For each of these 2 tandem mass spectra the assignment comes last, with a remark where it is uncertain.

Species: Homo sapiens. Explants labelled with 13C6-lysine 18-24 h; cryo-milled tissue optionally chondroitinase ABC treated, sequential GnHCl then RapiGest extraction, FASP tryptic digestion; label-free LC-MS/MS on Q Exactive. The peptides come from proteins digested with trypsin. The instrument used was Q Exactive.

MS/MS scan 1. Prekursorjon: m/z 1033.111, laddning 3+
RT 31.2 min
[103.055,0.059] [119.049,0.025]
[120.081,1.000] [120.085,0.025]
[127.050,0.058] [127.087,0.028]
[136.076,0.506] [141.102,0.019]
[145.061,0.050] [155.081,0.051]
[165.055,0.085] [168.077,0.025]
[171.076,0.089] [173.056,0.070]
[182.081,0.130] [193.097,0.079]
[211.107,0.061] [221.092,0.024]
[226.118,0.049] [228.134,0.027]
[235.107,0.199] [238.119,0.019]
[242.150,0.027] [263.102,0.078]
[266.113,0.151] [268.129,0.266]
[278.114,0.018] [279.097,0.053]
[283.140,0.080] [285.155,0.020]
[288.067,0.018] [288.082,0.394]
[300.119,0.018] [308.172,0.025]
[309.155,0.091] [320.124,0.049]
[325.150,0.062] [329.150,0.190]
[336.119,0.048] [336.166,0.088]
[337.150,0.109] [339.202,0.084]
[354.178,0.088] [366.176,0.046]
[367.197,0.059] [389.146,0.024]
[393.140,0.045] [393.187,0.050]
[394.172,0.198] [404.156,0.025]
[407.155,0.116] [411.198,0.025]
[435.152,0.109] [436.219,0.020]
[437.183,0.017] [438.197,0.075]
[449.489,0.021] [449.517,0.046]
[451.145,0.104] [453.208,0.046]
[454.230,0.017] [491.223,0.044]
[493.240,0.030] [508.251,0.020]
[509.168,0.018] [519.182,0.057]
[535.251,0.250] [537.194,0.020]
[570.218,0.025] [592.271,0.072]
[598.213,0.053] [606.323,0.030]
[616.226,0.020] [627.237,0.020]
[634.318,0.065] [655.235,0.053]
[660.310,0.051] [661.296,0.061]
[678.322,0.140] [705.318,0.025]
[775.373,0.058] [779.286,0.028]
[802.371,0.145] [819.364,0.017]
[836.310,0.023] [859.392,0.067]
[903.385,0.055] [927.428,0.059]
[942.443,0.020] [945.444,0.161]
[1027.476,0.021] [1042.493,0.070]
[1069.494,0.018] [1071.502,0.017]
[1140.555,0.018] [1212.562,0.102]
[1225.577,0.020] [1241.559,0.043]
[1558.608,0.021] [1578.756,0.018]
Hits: not identified

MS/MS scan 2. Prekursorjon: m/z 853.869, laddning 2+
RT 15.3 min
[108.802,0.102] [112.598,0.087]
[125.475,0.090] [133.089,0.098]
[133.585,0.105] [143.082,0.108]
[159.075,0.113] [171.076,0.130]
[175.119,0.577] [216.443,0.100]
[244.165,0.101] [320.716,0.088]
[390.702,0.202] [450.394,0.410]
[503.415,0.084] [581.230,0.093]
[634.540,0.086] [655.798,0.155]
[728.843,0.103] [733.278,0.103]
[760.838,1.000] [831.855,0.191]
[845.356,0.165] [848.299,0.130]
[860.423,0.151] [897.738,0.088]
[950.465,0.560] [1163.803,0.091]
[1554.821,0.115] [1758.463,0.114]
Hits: unknown